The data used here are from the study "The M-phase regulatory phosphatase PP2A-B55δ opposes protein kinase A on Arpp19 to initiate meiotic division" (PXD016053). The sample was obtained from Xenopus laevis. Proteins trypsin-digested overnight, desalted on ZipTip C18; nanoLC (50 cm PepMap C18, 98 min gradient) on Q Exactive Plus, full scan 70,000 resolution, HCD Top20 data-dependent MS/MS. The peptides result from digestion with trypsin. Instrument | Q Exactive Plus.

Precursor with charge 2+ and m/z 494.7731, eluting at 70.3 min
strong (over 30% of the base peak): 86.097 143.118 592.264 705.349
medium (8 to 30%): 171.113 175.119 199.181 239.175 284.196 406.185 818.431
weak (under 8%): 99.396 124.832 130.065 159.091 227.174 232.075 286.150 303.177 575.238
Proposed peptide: GLLLWCQR
ID confidence: very high, 99%
PTMs: none
Calculated monoisotopic mass: 987.5324 Da
Matched intensity: 96%
Bond coverage: 6 of 7
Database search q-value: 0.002
Observed mass: 987.532 Da
Specificity: one end was not made by the enzyme
Order taken from the database: G1-L2
Matched peaks:
175.119,y1
303.177,y2
406.185,y3
592.264,y4
705.349,y5
818.431,y6
171.113,b2
284.196,b3
286.150,y2-NH3
575.238,y4-NH3
143.118,a2
199.181,int(LL-CO)
227.174,int(LL)
232.075,int(CQ)
86.097,L/I immonium
159.091,W immonium